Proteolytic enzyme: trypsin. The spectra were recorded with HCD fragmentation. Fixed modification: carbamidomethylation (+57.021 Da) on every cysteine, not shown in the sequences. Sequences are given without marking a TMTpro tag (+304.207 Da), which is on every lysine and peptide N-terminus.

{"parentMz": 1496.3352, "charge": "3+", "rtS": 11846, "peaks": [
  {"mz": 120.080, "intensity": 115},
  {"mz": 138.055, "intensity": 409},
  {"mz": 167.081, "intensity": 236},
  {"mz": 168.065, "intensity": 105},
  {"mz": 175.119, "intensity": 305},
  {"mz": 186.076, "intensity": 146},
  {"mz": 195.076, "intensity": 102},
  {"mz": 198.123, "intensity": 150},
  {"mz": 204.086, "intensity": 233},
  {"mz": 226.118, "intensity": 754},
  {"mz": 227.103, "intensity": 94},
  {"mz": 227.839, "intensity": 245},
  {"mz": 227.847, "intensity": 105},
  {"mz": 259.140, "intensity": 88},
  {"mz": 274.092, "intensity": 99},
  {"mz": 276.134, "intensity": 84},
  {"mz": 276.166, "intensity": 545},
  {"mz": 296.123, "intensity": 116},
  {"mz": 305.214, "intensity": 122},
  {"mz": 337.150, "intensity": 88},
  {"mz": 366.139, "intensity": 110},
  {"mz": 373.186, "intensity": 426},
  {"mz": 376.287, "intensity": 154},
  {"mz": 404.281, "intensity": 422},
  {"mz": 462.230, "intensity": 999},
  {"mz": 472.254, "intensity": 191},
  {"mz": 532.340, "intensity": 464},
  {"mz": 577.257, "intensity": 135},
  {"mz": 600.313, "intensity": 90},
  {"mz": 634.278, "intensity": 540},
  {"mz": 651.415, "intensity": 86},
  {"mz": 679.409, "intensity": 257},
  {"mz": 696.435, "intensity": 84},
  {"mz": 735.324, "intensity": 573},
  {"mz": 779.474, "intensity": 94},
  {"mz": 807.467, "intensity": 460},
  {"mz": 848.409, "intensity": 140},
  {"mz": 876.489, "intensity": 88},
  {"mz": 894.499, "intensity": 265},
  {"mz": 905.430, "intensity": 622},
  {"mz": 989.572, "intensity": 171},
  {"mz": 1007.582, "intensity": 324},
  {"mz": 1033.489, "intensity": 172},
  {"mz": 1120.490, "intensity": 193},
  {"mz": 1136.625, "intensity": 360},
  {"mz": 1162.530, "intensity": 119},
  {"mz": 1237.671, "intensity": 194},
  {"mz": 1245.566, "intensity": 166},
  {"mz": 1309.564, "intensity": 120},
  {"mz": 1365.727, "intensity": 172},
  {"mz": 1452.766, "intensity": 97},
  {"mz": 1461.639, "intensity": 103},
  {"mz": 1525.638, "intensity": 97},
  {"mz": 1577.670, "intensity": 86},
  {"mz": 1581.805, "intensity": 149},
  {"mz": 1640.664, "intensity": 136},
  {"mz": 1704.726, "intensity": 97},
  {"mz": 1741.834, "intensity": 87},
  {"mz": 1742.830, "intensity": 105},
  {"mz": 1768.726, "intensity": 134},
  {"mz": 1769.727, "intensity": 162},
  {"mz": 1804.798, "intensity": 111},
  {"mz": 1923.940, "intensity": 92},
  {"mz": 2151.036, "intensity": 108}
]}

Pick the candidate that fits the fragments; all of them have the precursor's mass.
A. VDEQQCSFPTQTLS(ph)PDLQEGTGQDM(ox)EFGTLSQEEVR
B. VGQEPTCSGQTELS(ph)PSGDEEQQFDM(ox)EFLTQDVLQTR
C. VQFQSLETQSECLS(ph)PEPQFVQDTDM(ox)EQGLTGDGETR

Choose C, VQFQSLETQSECLS(ph)PEPQFVQDTDM(ox)EQGLTGDGETR.

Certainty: very high
Explained peaks:
y4	462.230
int. PQ	226.118
y9	905.430
y7	735.324
y2	276.166
y6	634.278
b2	532.340
b4	807.467
int. PQF	373.186
b1	404.281
b7	1136.625
b6	1007.582
y1	175.119
b5	894.499
b3	679.409
b8	1237.671
y20++	1120.490
int. PQFV	472.254
y10	1033.489
b9	1365.727
b6-H2O	989.572
y12-CH4SO	1245.566
y16 isotope	1769.727
a1	376.287
int. PQ-CO	198.123
b11	1581.805
y8	848.409
y15	1640.664
y5	577.257
y16	1768.726
whole tag	305.214
y12	1309.564
y11	1162.530
F immonium	120.080
b12 isotope	1742.830
y14-CH4SO	1461.639
b10	1452.766
y14	1525.638
y16-CH4SO	1704.726
int. PE	227.103
a4	779.474
b14-H3PO4	1923.940
int. PQFVQ	600.313
y2-NH3	259.140
b5-H2O	876.489
b12	1741.834
a3	651.415
int. QF	276.134